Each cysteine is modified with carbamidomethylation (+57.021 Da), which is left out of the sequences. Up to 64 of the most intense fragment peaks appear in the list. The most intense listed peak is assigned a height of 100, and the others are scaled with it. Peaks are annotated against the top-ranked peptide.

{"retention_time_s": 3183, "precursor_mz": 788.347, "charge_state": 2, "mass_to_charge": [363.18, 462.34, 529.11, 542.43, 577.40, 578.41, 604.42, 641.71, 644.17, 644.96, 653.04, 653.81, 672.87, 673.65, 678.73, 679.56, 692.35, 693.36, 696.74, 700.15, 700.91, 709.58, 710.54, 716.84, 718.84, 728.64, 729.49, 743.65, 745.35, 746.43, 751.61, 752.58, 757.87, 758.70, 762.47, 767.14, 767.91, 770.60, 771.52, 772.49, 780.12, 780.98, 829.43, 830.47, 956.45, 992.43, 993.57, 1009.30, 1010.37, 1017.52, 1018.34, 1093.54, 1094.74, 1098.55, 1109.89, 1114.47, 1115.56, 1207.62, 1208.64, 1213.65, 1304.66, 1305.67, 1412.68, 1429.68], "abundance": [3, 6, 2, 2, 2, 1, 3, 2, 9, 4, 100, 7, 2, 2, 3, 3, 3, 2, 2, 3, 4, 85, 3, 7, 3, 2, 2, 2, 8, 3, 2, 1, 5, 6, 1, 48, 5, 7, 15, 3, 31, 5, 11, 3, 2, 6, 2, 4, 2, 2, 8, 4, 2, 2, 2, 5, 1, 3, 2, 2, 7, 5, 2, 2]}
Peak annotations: 363.18 -> y3; 462.34 -> y4; 577.40 -> y5; 604.42 -> y10++; 644.17 -> y11-H2O++; 653.04 -> y11++; 692.35 -> y6; 709.58 -> y12++; 729.49 -> b6-H2O; 829.43 -> y7; 830.47 -> y7 13C; 992.43 -> y8; 993.57 -> y8 13C; 1093.54 -> y9; 1094.74 -> y9 13C; 1114.47 -> b9; 1115.56 -> b9 13C; 1207.62 -> y10; 1208.64 -> y10 13C; 1213.65 -> b10; 1304.66 -> y11; 1305.67 -> y11 13C; 1429.68 -> b12
Sequences that fit:
  (+43.01)-DIPNTYHDDVSEK | high
Theoretical neutral mass: 1574.6849 Da; Bond coverage: 11 of 12; Measured neutral mass: 1574.679 Da; Stretches of unproven order: S11-E12

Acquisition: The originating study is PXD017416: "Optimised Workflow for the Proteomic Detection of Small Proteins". organism=Bacillus subtilis subsp. subtilis str. 168. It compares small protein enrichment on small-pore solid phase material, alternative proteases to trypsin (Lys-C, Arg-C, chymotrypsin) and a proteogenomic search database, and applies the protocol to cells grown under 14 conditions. Proteins were subjected to digestion with trypsin. The method of fragmentation was CID. The fragment scans are low resolution (about ±0.5 m/z).